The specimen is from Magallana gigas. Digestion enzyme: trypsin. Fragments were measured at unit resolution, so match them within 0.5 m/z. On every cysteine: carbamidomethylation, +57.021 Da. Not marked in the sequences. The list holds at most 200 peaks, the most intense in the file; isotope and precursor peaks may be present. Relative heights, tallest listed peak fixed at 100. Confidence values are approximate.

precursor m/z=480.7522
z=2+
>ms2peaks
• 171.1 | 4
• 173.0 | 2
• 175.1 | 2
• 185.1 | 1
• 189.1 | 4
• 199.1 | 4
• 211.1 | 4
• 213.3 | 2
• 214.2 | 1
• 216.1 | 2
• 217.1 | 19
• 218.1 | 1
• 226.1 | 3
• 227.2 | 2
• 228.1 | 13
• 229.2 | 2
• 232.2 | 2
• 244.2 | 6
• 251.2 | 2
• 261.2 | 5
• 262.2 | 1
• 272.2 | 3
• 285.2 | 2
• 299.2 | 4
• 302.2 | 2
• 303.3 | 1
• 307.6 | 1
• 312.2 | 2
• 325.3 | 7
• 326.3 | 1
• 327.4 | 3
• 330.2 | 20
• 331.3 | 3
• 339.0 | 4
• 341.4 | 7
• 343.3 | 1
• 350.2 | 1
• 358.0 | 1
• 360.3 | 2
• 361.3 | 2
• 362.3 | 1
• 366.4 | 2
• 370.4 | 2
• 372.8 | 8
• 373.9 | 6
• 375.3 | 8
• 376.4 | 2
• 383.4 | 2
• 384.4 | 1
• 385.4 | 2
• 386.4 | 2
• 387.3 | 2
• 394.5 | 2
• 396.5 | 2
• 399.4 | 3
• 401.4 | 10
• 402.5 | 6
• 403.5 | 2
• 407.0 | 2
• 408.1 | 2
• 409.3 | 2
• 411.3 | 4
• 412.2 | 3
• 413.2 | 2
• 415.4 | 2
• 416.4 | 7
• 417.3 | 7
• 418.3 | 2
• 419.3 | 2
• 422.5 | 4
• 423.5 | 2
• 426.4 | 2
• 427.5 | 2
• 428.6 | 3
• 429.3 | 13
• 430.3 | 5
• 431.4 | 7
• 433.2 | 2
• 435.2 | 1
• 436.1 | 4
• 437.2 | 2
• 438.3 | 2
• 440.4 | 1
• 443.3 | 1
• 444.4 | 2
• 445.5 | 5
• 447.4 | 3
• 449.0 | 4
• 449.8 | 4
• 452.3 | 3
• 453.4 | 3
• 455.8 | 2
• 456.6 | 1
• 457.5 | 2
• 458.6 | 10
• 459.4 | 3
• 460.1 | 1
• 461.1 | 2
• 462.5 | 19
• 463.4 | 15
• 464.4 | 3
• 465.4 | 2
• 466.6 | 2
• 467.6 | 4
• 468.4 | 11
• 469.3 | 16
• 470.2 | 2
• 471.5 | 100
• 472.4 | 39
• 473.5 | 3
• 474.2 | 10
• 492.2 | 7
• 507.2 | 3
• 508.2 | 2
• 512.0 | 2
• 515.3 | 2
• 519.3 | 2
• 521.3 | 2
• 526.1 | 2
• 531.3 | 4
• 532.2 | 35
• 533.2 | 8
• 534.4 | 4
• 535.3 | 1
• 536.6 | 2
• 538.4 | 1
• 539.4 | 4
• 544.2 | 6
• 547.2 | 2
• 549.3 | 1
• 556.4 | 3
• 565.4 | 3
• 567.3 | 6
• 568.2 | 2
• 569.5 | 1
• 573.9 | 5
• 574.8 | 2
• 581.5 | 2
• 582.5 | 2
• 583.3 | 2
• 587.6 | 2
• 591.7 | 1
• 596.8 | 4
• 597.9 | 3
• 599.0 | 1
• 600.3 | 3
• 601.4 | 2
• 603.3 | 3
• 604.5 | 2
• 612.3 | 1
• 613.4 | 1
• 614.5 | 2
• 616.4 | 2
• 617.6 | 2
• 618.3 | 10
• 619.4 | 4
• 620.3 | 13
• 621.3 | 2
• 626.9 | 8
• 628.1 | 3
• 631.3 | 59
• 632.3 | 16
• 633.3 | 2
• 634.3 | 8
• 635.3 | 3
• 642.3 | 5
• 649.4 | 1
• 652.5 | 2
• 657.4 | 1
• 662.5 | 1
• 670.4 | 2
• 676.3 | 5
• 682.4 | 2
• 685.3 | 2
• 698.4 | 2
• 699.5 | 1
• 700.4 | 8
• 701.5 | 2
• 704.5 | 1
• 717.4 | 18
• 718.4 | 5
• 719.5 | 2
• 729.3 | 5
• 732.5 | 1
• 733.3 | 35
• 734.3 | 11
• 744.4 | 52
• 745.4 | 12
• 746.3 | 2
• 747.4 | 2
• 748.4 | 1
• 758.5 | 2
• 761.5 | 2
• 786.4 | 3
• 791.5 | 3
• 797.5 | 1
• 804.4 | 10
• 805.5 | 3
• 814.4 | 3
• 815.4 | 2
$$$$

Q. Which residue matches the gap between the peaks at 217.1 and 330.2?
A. The distance between the peaks is 113.1, which fits the residue mass of leucine or isoleucine (L/I), 113.1.

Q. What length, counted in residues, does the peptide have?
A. It has 9 residues.

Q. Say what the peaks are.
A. 532.2 [y5]; 631.3 [y6 +V]; 744.4 [y7 +I]; 372.8 [y7²⁺]; 217.1 [b2 +TD]; 330.2 [b3 +I]; 429.3 [b4 +V]; 544.2 [b5 +D]; 700.4 [b7 +GV]; 814.4 [b8 +N]; 199.1 [b2-H2O]; 411.3 [b4-H2O]; 189.1 [a2]; 471.5 [prec-H2O²⁺]; 533.2 [y5 iso1]; 632.3 [y6 iso1]; 701.5 [b7 iso1]; 745.4 [y7 iso1]; 815.4 [b8 iso1]

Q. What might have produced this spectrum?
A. TDIVDGVNK - 0.99

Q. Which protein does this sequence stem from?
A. non-specific serine/threonine protein kinase (A0A8W8LQI9), residues 223 to 231; it is shared, with other genes numbering 1.

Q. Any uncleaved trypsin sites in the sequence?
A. No, none.

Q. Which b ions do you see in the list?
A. b2, b3, b4, b5, b7 and b8.

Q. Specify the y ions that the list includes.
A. y5, y6 and y7.